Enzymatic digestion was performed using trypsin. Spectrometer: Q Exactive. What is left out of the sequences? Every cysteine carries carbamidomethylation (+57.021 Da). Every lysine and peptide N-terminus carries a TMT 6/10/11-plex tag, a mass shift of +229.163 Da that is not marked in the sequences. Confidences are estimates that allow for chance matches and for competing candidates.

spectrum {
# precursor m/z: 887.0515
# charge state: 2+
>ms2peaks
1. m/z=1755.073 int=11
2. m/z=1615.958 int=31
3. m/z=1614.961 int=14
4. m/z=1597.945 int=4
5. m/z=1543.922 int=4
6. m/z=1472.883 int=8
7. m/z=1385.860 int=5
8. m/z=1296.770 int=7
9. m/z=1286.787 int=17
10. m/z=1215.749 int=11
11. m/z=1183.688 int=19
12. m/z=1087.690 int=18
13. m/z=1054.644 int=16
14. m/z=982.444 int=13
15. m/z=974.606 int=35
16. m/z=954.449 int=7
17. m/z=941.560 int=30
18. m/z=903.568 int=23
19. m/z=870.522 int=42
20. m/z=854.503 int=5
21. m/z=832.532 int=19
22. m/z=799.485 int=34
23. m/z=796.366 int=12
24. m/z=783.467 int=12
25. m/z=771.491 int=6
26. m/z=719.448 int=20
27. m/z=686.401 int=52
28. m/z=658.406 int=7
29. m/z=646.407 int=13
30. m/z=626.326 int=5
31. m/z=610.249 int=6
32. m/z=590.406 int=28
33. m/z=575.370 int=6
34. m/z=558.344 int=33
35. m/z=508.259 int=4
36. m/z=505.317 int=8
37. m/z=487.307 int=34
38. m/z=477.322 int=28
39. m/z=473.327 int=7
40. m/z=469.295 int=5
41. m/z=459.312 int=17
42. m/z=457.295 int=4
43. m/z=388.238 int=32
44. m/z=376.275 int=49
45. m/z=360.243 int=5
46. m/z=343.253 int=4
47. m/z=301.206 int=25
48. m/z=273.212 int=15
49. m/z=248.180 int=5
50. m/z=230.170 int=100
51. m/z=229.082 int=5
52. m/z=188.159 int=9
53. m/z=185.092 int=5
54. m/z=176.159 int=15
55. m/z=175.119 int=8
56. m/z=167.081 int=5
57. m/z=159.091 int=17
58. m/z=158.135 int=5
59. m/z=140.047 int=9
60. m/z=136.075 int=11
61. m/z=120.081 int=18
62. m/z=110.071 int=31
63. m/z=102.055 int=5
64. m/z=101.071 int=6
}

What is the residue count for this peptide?
It contains 13 residues.

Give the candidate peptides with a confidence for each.
ASVAQLAALELTK
Estimated confidence: 99%

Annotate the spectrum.
101.071 [immonium Q] | 102.055 [immonium E] | 230.170 [intact tag] | 273.212 [a1] | 301.206 [b1] | 360.243 [a2] | 376.275 [y1] | 388.238 [b2] | 459.312 [a3] | 469.295 [b3-H2O] | 477.322 [y2] | 487.307 [b3] | 558.344 [b4] | 590.406 [y3] | 658.406 [a5] | 686.401 [b5] | 719.448 [y4] | 771.491 [a6] | 799.485 [b6] | 832.532 [y5] | 870.522 [b7] | 903.568 [y6] | 941.560 [b8] | 974.606 [y7] | 1054.644 [b9] | 1087.690 [y8] | 1183.688 [b10] | 1215.749 [y9] | 1286.787 [y10] | 1296.770 [b11] | 1385.860 [y11] | 1472.883 [y12]